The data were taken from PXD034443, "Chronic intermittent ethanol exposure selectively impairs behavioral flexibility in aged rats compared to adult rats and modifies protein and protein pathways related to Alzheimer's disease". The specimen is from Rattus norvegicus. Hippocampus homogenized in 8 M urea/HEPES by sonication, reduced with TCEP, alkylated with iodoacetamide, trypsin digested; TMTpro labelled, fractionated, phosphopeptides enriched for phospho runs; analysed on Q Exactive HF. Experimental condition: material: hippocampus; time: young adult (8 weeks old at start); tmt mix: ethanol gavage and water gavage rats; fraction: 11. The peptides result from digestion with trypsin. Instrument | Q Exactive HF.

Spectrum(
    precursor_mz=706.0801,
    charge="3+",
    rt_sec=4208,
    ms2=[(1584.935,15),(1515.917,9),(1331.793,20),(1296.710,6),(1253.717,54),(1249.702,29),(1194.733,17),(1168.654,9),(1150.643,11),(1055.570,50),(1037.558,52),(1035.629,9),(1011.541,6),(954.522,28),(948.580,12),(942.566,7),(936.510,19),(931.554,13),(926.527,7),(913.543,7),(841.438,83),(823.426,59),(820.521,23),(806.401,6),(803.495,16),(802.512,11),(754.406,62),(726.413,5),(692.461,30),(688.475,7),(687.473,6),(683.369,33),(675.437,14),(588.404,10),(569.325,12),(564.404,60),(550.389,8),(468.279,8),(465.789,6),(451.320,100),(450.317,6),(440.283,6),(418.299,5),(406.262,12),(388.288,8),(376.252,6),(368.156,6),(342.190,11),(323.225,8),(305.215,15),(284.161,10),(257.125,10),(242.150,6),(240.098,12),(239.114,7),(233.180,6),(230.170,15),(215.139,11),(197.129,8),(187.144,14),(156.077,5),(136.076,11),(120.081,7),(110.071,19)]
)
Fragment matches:
451.320 y1
564.404 y2
692.461 y3
820.521 y4
948.580 y5
406.262 b1
569.325 b2
683.369 b3
754.406 b4
841.438 b5
954.522 b6
1055.570 b7
1168.654 b8
1296.710 b9
675.437 y3-NH3
802.512 y4-H2O
803.495 y4-NH3
931.554 y5-NH3
823.426 b5-H2O
936.510 b6-H2O
1037.558 b7-H2O
1150.643 b8-H2O
726.413 a4
926.527 a6
187.144 int(IT-CO)
197.129 int(IT-H2O)
215.139 int(IT)
242.150 int(LQ)
257.125 int(QQ)
136.076 immonium Y
305.215 intact tag
Peptide: [TMTpro]-TYNASITLQQQLK[TMTpro] [firm]
Formula: C82[13C]14H160N20[15N]4O28
Bonds covered: 12 of 12
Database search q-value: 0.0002